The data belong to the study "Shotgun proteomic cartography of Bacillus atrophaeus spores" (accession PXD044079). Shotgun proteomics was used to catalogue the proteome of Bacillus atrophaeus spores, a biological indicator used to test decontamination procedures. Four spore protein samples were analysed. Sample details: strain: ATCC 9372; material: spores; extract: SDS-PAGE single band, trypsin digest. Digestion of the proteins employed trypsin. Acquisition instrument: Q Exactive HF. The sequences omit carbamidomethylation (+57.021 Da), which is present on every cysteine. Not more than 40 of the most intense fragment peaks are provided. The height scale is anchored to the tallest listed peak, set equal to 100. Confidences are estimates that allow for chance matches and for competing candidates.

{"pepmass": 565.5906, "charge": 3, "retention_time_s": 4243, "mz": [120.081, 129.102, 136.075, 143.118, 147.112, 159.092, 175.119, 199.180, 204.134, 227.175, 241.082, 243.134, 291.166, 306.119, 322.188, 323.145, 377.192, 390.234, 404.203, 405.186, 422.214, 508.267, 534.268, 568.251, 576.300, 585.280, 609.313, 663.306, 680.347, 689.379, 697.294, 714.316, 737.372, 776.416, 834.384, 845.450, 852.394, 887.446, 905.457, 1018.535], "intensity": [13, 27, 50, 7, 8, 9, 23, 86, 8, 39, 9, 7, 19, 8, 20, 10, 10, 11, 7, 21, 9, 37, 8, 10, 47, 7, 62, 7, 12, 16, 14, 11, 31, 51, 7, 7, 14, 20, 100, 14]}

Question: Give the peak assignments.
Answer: 175.12 [y1]; 322.19 [y2]; 508.27 [y3]; 609.31 [y4]; 680.35 [y5]; 737.37 [y6]; 852.39 [y7]; 323.15 [b3]; 422.21 [b4]; 585.28 [b5]; 714.32 [b6]; 834.38 [y7-H2O]; 306.12 [b3-NH3]; 404.20 [b4-H2O]; 405.19 [b4-NH3]; 568.25 [b5-NH3]; 697.29 [b6-NH3]; 120.08 [imm F]; 136.08 [imm Y]; 159.09 [imm W]

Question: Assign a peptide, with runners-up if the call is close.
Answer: QGHVYEEDGATWFR - 99%
Probably co-isolated: LLESIGEVSGK (2+, m/z 566.32): 147.11 [y1]; 204.13 [y2]; 227.18 [b2]; 291.17 [y3]; 390.23 [y4]; 576.30 [y6]; 689.38 [y7]; 776.42 [y8]; 905.46 [y9]; 1018.54 [y10]